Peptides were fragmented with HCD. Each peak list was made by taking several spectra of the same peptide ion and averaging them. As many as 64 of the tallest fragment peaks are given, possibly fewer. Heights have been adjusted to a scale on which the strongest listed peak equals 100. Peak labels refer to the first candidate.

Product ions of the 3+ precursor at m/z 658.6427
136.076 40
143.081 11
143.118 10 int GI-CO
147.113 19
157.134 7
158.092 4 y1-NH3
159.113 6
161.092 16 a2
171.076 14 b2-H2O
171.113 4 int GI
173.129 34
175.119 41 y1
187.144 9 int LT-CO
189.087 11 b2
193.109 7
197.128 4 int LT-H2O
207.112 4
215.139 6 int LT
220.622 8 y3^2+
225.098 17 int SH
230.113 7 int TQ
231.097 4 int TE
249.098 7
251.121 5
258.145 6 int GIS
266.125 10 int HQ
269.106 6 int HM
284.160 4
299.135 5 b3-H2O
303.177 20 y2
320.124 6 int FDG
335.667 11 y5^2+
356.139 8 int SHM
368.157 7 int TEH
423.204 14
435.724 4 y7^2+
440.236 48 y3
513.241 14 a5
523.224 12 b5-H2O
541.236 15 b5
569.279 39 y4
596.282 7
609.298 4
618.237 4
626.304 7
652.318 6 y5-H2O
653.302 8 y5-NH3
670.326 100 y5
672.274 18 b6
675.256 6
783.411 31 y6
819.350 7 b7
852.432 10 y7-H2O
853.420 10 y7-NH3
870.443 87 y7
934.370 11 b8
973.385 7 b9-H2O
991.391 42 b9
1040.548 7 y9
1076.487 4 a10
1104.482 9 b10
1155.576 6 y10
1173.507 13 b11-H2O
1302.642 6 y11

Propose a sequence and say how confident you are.
#1 STQSHMFDGISLTEHQR	99%

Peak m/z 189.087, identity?
m/z 189.087 is labelled b2, which refers to the first 2 residues (ST), charge 1+.